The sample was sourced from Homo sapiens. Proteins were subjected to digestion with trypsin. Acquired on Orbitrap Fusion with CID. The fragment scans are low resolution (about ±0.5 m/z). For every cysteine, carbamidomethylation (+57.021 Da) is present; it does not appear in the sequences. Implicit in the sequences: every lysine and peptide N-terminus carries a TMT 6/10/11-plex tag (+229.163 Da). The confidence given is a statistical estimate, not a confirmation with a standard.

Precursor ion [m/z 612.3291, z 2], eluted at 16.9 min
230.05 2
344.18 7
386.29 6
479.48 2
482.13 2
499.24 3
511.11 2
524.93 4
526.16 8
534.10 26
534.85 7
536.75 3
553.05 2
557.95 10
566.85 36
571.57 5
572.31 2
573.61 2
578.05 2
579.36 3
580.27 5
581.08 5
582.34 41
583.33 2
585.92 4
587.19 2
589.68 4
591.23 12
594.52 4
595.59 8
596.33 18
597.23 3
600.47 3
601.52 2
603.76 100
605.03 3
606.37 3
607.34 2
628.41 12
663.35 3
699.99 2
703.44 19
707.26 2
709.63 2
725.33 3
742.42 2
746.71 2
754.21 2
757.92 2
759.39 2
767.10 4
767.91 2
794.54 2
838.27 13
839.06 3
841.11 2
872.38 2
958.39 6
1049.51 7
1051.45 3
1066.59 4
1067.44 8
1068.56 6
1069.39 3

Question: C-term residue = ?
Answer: That is arginine (R).

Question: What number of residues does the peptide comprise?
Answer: Length: 7 residues.

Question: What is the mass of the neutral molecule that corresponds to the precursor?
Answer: M = (m/z − 1.00728) × 2 = 1222.644 Da.

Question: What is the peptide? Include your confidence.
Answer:
- RLENFCR (confidence 0.95)

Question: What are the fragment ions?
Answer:
p-H2O^2	603.76
y4	596.33
y6	838.27
b3	628.41
b6	1049.51
b1	386.29
b2	499.24
y4 13C	597.23
a3	600.47
y3	482.13
b4	742.42

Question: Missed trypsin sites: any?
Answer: missed=1; after R1.

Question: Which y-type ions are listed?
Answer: y3, y4 and y6.

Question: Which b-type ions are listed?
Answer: b1, b2, b3, b4 and b6.

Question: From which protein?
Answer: FERM, ARHGEF and pleckstrin domain-containing protein 1 (FARP1, Q9Y4F1), residues 660 to 666.